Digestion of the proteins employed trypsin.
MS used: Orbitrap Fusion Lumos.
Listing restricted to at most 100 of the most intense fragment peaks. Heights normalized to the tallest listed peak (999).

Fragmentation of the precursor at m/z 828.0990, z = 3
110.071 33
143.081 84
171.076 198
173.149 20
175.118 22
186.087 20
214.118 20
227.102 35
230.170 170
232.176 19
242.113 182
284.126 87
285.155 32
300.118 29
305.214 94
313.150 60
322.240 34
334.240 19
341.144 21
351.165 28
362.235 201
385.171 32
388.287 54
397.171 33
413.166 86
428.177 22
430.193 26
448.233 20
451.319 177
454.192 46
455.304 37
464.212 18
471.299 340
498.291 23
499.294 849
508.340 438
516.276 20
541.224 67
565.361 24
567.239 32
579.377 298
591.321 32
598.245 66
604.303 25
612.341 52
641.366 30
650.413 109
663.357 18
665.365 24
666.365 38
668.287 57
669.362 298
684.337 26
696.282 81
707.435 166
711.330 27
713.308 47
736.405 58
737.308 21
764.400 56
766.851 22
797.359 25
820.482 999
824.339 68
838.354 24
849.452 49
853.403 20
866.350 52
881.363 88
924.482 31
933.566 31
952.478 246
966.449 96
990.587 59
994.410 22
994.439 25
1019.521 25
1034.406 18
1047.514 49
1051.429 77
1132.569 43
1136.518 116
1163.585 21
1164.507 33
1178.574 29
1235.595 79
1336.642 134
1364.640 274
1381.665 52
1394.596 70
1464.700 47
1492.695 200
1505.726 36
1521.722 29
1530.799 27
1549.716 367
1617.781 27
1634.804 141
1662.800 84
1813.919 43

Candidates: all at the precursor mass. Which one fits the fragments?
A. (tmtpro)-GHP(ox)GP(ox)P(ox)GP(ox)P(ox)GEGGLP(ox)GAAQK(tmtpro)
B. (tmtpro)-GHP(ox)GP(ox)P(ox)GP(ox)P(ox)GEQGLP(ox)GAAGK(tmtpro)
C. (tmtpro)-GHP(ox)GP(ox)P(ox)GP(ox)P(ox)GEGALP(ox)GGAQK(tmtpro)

(B)
Count the b and y ions that match: 15 for A, 22 for B and 18 for C.

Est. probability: 90%
Fragment annotation: {"451.319": "y1", "508.340": "y2", "579.377": "y3", "650.413": "y4", "707.435": "y5", "820.482": "y6", "933.566": "y7", "990.587": "y8", "1530.799": "y13", "1813.919": "y16", "362.235": "b1", "499.294": "b2", "612.341": "b3", "669.362": "b4", "448.233": "b6 2+", "952.478": "b7", "1178.574": "b9", "1235.595": "b10", "1364.640": "b11", "1492.695": "b12", "1549.716": "b13", "1662.800": "b14", "764.400": "b5-H2O", "1047.514": "b8-H2O", "766.851": "b13-NH3 2+", "334.240": "a1", "471.299": "a2", "641.366": "a4", "924.482": "a7", "1336.642": "a11", "1464.700": "a12", "1521.722": "a13", "1634.804": "a14", "143.081": "int AA", "171.076": "int P(ox)G", "186.087": "int QG", "227.102": "int P(ox)P(ox)", "242.113": "int P(ox)GA", "284.126": "int P(ox)GP(ox)", "300.118": "int P(ox)GE", "313.150": "int P(ox)GAA", "341.144": "int GP(ox)P(ox)G", "397.171": "int P(ox)GP(ox)P(ox)", "413.166": "int P(ox)P(ox)GE", "428.177": "int P(ox)GEQ", "454.192": "int P(ox)GP(ox)P(ox)G", "541.224": "int P(ox)P(ox)GEQ", "567.239": "int P(ox)GP(ox)P(ox)GP(ox)", "598.245": "int P(ox)P(ox)GEQG", "110.071": "imm H", "305.214": "intact tag"}